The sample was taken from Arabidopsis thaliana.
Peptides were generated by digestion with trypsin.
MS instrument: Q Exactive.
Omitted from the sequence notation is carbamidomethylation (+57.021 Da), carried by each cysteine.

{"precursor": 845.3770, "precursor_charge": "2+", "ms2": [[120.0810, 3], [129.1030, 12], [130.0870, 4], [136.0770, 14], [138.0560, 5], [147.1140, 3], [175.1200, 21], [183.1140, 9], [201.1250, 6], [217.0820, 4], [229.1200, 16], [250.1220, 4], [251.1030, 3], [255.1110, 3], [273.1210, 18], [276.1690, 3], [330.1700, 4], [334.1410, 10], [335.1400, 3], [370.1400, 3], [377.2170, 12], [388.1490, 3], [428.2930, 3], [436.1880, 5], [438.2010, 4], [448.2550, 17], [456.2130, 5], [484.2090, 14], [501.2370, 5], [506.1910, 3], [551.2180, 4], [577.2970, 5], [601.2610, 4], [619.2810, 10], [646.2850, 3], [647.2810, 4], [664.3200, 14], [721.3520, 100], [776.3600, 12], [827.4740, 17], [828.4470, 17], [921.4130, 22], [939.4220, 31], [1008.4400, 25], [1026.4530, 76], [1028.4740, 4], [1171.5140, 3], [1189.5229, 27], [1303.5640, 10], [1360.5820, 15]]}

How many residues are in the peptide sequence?
15 residues long.

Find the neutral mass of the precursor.
Using (m/z − 1.00728) × 2, the mass is 1688.739 Da.

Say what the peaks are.
y1 +R	175.1200
y2 +T	276.1690
y3 +T	377.2170
y4 +A	448.2550
y5 +E	577.2970
y7 +GS	721.3520
y8 +W(+31.99)	939.4220
y9 +S	1026.4530
y10 +Y	1189.5229
y11 +N	1303.5640
y12 +G	1360.5820
b2 +LD	229.1200
b3 +T	330.1700
b5 +GN	501.2370
y8-H2O	921.4130
y9-H2O	1008.4400
y10-H2O	1171.5140
b5-NH3	484.2090
b6-H2O	646.2850
a2	201.1250
internal DT	217.0820
internal YS	251.1030
internal TGN-H2O	255.1110
internal TGN	273.1210
internal GNY	335.1400
internal DTGN	388.1490
internal TGNY	436.1880
Y immonium	136.0770

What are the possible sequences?
LDTGNYSW(+31.99)GSEATTR (prob. 90%)

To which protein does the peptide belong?
Small ribosomal subunit protein eS8z (RPS8A, Q93VG5), residues 61 to 75.

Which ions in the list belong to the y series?
y1, y2, y3, y4, y5, y7, y8, y9, y10, y11 and y12.